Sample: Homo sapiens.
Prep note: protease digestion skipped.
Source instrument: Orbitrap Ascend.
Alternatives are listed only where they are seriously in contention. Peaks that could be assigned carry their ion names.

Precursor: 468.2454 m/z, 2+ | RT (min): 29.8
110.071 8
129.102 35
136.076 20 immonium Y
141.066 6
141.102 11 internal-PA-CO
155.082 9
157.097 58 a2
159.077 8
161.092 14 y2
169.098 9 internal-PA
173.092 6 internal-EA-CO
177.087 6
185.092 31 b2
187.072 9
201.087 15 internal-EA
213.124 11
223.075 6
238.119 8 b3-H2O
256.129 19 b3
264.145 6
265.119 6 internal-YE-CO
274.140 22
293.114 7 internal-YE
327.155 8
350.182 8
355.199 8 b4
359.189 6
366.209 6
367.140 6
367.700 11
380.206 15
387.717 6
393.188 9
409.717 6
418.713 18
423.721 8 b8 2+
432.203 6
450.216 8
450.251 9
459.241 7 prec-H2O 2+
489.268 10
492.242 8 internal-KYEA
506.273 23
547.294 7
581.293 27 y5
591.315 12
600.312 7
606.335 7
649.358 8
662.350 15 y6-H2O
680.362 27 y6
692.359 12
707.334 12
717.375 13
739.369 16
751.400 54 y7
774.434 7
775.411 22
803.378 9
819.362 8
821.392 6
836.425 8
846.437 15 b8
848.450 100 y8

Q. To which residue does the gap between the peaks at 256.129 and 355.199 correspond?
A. The gap equals 99.070 and corresponds to valine (V), which has a residue mass of 99.068.

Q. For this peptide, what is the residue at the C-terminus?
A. Alanine, A.

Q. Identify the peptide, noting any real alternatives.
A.
1) SPAVKYEAA (near certain)

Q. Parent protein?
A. Coatomer subunit beta (COPB1, P53618), residues 257 to 265.